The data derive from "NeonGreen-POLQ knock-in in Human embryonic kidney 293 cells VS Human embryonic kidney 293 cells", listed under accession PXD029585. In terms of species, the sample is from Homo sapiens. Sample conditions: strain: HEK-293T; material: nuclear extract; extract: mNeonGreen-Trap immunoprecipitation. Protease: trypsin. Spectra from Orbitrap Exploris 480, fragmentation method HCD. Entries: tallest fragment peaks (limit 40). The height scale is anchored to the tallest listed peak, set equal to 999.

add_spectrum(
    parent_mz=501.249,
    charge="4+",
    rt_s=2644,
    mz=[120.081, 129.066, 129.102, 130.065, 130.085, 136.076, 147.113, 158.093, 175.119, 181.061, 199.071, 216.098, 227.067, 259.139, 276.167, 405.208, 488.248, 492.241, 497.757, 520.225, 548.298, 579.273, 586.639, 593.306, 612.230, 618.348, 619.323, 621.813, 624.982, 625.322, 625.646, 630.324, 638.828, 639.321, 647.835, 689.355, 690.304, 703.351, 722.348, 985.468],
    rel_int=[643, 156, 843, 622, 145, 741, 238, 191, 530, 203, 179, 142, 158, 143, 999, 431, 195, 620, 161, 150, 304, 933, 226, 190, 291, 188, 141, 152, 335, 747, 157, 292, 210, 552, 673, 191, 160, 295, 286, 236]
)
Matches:
  EDDNRILRPWQSSETR - 99%
Modifications: none | Explained intensity: 52% | Bond coverage: 9 of 15 | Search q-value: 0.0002 | Protein's organism: Homo sapiens | Neutral mass: 2000.967 Da | Residues whose order the peaks leave open: N4-I6, L7-Q11
Fragment matches:
276.17,y2
579.27,y5
625.32,y15+++ M+1
492.24,y4
639.32,b10-H2O++
175.12,y1
405.21,y3
624.98,y15+++
548.30,y13+++
703.35,b11-H2O++
630.32,y10++
586.64,y14+++
158.09,y1-NH3
497.76,b8-H2O++
690.30,y6-NH3
227.07,b2-H2O
621.81,y10-NH3++
259.14,y2-NH3
216.10,int. QS